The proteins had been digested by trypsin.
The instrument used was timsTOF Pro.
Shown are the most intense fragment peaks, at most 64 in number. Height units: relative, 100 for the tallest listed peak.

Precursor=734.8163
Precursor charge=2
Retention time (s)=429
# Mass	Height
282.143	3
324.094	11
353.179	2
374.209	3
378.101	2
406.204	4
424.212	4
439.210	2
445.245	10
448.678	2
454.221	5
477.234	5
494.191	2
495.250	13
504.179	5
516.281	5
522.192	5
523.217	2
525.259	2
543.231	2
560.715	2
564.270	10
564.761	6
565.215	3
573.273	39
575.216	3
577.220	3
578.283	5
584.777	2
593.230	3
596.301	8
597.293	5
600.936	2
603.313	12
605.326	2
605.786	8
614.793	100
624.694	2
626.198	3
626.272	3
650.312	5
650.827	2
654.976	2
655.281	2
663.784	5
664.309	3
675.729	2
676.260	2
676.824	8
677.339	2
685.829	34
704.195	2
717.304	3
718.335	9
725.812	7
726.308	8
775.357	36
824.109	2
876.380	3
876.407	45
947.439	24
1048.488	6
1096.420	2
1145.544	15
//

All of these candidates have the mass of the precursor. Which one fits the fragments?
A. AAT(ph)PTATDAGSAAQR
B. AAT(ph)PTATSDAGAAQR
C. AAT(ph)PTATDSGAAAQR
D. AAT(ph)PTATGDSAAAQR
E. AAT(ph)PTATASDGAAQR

Chosen: D (AAT(ph)PTATGDSAAAQR).

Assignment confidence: secure, 99%
Matched peaks: y13-H3PO4 2+ (614.793), y9 (876.407), y12 2+ (573.273), y8 (775.357), precursor-H3PO4 2+ (685.829), y10 (947.439), y12 (1145.544), b6-H3PO4 (495.250), y6 (603.313), b3 (324.094), y12-H2O 2+ (564.270), y4 (445.245), y7 (718.335), precursor-NH3 2+ (726.308), b7-H3PO4 (596.301), precursor-H2O 2+ (725.812), y11 (1048.488), y12-NH3 2+ (564.761), y14-H3PO4 2+ (650.312), b5 (522.192), b5-H2O (504.179), y5 (516.281), y13 2+ (663.784), b5-H3PO4 (424.212), b6 (593.230), b6-H2O (575.216), y3 (374.209), internal PTATGD (543.231), a5 (494.191), b7-H2O (676.260)